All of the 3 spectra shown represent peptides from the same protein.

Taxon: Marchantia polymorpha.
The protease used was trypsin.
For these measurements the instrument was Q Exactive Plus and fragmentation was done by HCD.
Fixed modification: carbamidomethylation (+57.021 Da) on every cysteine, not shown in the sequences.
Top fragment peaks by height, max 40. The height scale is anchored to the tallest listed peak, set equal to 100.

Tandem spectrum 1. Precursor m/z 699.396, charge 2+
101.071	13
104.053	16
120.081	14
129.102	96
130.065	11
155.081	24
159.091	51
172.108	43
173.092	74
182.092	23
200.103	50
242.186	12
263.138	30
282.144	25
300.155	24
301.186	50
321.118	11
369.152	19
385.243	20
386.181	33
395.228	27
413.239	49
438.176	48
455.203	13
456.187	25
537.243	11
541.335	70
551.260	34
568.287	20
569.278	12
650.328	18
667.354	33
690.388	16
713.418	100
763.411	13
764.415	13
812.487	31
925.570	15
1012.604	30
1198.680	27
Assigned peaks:
y(2) +PG 173.092
y(3) +K 301.186
y(7) 713.418
y(8) +V 812.487
y(9) +L 925.570
y(10) +S 1012.604
y(11) +W 1198.680
b(2) +QA 200.103
b(3) +W 386.181
y(2)-H2O 155.081
b(2)-H2O 182.092
b(3)-NH3 369.152
b(4)-H2O 455.203
b(4)-NH3 456.187
b(5)-H2O 568.287
b(6)-H2O 667.354
b(7)-H2O 764.415
a(1) 101.071
a(2) 172.108
p-H2O 2+ 690.388
int(IK) 242.186
int(PTT-H2O) 282.144
int(PTT) 300.155
int(PTTI) 413.239
int(PTTIK) 541.335
W immonium 159.091
Best hit: QAWSLVPTTIKPG (almost certain, 99%)

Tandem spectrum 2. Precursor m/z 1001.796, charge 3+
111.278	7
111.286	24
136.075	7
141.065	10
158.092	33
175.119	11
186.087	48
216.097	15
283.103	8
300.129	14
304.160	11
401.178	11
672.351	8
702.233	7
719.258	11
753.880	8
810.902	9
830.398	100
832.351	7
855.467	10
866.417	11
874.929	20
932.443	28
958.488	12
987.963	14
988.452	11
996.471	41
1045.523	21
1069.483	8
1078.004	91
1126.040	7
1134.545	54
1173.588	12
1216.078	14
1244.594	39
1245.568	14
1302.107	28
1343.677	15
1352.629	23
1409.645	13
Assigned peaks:
y(1) +R 175.119
y(2) +E 304.160
y(7) 830.398
y(8) +K 958.488
y(9) +S 1045.523
y(10) +Q 1173.588
y(12) +GL 1343.677
y(12) 2+ 672.351
y(13) 2+ +Y 753.880
y(14) 2+ +N 810.902
y(15) 2+ +Q 874.929
y(16) 2+ +D 932.443
y(17) 2+ +Q 996.471
y(18) 2+ +Y 1078.004
y(19) 2+ +L 1134.545
y(20) 2+ +Y 1216.078
y(21) 2+ +G 1244.594
y(22) 2+ +N[Deamidated] 1302.107
y(23) 2+ +T 1352.629
y(24) 2+ +N 1409.645
b(2) +NA 186.087
b(3) +N 300.129
b(4) +T 401.178
y(15)-NH3 2+ 866.417
y(17)-NH3 2+ 987.963
y(18)-NH3 2+ 1069.483
y(19)-NH3 2+ 1126.040
b(3)-NH3 283.103
b(7)-NH3 719.258
b(8)-NH3 832.351
a(2) 158.092
int(NT) 216.097
Y immonium 136.075
Best hit: NANTN[Deamidated]GYLYQDQNYGLQSKPATQEER (almost certain, 99%)

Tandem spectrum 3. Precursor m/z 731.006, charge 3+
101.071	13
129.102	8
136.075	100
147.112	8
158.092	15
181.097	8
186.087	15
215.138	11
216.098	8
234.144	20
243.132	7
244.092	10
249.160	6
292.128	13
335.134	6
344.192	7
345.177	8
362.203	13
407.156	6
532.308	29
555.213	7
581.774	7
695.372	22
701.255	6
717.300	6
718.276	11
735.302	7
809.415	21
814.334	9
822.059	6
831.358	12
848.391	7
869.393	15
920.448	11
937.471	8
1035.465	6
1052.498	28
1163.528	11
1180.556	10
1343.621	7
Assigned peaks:
y(1) +K 147.112
y(2) +S 234.144
y(3) +Q 362.203
y(5) +GL 532.308
y(6) +Y 695.372
y(7) +N 809.415
y(8) +Q 937.471
y(9) +D 1052.498
y(10) +Q 1180.556
y(11) +Y 1343.621
b(2) +NA 186.087
b(7) 735.302
b(8) +L 848.391
y(1)-H2O 129.102
y(3)-H2O 344.192
y(3)-NH3 345.177
y(8)-NH3 920.448
y(9)-NH3 1035.465
y(10)-NH3 1163.528
y(10)-H2O 2+ 581.774
b(6)-NH3 555.213
b(7)-H2O 717.300
b(7)-NH3 718.276
b(8)-NH3 831.358
a(2) 158.092
int(NT) 216.098
int(QD) 244.092
int(YQ) 292.128
int(NGY) 335.134
int(YQD) 407.156
Q immonium 101.071
Y immonium 136.075
Best hit: NANTNGYLYQDQNYGLQSK (almost certain, 99%)

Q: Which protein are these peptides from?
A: Ricin B lectin domain-containing protein (AXG93_2646s1090, A0A176W4Q4).

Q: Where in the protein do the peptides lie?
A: NANTNGYLYQDQNYGLQSK (152-170), NANTNGYLYQDQNYGLQSKPATQEER (152-177), QAWSLVPTTIKPG (283-295).

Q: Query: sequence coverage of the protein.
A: A total of 39 of 337 residues (12%).